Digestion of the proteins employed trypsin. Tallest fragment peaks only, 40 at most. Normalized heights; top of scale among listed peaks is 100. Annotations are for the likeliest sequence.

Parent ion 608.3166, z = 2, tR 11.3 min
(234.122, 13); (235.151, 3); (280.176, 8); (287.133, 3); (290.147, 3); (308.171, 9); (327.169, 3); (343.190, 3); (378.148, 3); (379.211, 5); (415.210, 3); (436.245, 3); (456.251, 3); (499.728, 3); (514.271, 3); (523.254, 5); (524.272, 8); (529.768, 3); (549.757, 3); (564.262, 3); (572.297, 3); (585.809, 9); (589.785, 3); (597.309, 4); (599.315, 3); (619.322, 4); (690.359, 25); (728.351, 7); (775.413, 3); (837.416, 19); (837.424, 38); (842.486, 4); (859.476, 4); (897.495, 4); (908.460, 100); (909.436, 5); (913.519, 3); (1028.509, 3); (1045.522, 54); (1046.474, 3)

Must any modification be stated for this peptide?
Yes, it bears carbamidomethylation on the N-terminus.

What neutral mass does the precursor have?
1214.619 Da, found by subtracting 1.00728 from the m/z and multiplying the difference by 2.

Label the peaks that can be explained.
y8+ 908.46
y9+ 1045.52
y7+ 837.42
y6+ 690.36
b2+ 308.17
a2+ 280.18
b6+ 728.35
b3+ 379.21
b5+ 597.31
y5+ 619.32
y2-NH3+ 287.13
y9-NH3+ 1028.51
int. AFA 290.15
precursor-H2O++ 599.32

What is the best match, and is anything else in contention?
  (cam)-IHAFAMLAER (confidence 0.85)

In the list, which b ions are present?
b2, b3, b5 and b6.

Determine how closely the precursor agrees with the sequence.
Computed m/z 608.3188, giving -3.6 ppm error.

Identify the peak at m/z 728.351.
The peak at m/z 728.351 is b6+: the first 6 residues (IHAFAM), charge 1+.

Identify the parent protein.
Cilia- and flagella-associated protein 91 (Cfap91, Q8BRC6), residues 595 to 604.